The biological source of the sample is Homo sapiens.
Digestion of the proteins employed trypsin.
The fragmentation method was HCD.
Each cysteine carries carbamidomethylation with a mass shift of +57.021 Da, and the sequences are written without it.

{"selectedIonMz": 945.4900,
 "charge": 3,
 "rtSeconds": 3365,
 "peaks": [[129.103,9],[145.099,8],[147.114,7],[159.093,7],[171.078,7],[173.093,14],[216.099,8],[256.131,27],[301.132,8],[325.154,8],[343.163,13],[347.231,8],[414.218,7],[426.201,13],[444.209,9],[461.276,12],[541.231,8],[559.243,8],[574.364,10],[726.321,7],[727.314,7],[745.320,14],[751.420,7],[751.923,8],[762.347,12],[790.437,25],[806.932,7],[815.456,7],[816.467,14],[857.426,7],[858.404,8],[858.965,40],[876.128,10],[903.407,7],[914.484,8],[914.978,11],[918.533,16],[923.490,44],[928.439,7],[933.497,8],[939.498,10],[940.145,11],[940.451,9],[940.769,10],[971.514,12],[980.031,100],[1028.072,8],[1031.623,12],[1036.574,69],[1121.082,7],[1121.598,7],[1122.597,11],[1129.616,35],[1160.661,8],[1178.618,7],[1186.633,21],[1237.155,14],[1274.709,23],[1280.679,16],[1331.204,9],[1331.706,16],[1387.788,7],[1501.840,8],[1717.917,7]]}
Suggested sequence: ATTSTNWILESQNINELKSEINSLK isolated at M+1 (good, 90%)
Modifications: none
Chemical formula: C122H201N33O44
Bonds covered: 21 of 24
Organism: Homo sapiens
Neutral mass: 2833.448 Da (M+1 peak)
Matched peaks:
  129.103 y1-H2O
  145.099 a2
  147.114 y1
  159.093 immonium W
  173.093 b2
  216.099 internal TN
  256.131 b3-H2O
  301.132 internal NW
  343.163 b4-H2O
  347.231 y3
  414.218 internal NWI
  444.209 b5-H2O
  461.276 y4
  559.243 b6-NH3
  574.364 y5
  745.320 b7-NH3
  751.420 y13(2+)
  751.923 y13(2+) isotope
  762.347 b7
  790.437 y7
  806.932 y14-NH3(2+)
  815.456 y14(2+)
  857.426 b8-H2O
  858.404 b8-NH3
  858.965 y15(2+)
  914.484 y16-H2O(2+)
  914.978 y16-NH3(2+)
  918.533 y8
  923.490 y16(2+)
  939.498 parent-NH3(3+)
  971.514 y17-NH3(2+)
  980.031 y17(2+)
  1031.623 y9
  1036.574 y18(2+)
  1129.616 y19(2+)
  1160.661 y10
  1186.633 y20(2+)
  1237.155 y21(2+)
  1274.709 y11
  1280.679 y22(2+)
  1331.204 y23(2+)
  1331.706 y23(2+) isotope
  1387.788 y12
  1501.840 y13